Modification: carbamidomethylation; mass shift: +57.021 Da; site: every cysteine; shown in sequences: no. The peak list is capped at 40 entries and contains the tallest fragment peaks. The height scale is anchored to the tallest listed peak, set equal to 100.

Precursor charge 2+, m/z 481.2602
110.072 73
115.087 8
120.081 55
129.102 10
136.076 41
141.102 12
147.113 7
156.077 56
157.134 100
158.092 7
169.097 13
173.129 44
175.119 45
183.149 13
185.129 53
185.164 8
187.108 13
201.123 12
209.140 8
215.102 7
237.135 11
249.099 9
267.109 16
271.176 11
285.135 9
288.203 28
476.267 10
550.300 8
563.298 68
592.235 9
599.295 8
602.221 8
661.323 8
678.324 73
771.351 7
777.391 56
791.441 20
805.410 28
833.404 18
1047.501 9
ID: ALVDSGMLR - 99%
Molecular formula: C40H72N12O13S | Calculated monoisotopic mass: 960.5063 Da | Precursor mass error: -0.4 ppm | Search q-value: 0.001
Ions assigned: y1 175.119, y2 288.203, y4 476.267, y5 563.298, y6 678.324, y7 777.391, b2 185.129, y1-NH3 158.092, y2-NH3 271.176, a2 157.134, internal-VD-CO 187.108, internal-VD 215.102

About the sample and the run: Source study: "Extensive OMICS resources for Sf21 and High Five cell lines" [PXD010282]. The study's record names Spodoptera frugiperda and Trichoplusia ni. Experimental condition: strain: Sf21; material: cells; extract: tryptic peptides, high pH reversed-phase prefractionated; method: MaxQuant Andromeda peak list, HCD FTMS. The proteins were cleaved with trypsin. The software merged each recognised isotope cluster into one peak at charge 1.